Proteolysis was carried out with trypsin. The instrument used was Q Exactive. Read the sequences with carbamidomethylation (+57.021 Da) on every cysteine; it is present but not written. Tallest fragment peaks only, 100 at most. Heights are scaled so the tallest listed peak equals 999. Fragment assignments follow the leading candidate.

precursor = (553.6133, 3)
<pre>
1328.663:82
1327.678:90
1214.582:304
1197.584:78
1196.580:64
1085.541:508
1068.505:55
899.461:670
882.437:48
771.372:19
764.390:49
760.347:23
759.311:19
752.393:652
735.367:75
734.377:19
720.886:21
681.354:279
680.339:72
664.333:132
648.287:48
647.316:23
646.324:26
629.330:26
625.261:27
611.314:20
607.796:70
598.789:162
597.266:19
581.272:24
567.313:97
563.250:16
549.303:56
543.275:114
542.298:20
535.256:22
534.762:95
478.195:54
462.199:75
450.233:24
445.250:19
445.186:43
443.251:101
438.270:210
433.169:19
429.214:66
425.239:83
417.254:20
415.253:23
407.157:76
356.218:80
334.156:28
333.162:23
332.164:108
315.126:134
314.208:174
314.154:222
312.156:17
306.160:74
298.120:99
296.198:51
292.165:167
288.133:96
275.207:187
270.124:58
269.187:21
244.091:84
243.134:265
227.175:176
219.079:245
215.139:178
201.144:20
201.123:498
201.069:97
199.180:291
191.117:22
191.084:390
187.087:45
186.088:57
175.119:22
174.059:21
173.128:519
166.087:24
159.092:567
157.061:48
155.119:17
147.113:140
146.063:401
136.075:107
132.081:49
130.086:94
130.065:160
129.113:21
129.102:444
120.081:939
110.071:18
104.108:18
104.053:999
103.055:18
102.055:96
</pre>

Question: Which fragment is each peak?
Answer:
147.113,y1
275.207,y2
438.270,y3
567.313,y4
681.354,y5
752.393,y6
899.461,y7
450.233,y7 2+
1085.541,y8
543.275,y8 2+
1214.582,y9
607.796,y9 2+
1327.678,y10
664.333,y10 2+
720.886,y11 2+
764.390,y12 2+
219.079,b2
332.164,b3
445.250,b4
129.102,y1-H2O
130.086,y1-NH3
549.303,y4-H2O
734.377,y6-H2O
735.367,y6-NH3
882.437,y7-NH3
1068.505,y8-NH3
534.762,y8-NH3 2+
1196.580,y9-H2O
598.789,y9-H2O 2+
201.069,b2-H2O
314.154,b3-H2O
191.084,a2
417.254,a4
173.128,internal SL-CO
186.088,internal AN
199.180,internal LL-CO
201.123,internal SL
215.139,internal LE-CO
227.175,internal LL
243.134,internal LE
244.091,internal NE
292.165,internal YK
296.198,internal SLL-H2O
306.160,internal WF-CO
314.208,internal SLL
334.156,internal WF
356.218,internal LLE
407.157,internal NEY
429.214,internal LEW
443.251,internal SLLE
462.199,internal FANE
478.195,internal ANEY
542.298,internal LLEW
102.055,Imm-E
104.053,Imm-M
120.081,Imm-F
136.075,Imm-Y
159.092,Imm-W
1197.584,y9-H2O isotope

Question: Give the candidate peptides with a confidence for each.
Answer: MSLLEWFANEYKK (prob. 0.99)

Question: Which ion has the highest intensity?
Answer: m/z 104.053: Imm-M, the immonium ion of methionine.

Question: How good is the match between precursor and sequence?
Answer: With a calculated m/z of 553.6131, the error comes to +0.4 ppm.

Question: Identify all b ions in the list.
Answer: b2, b3 and b4.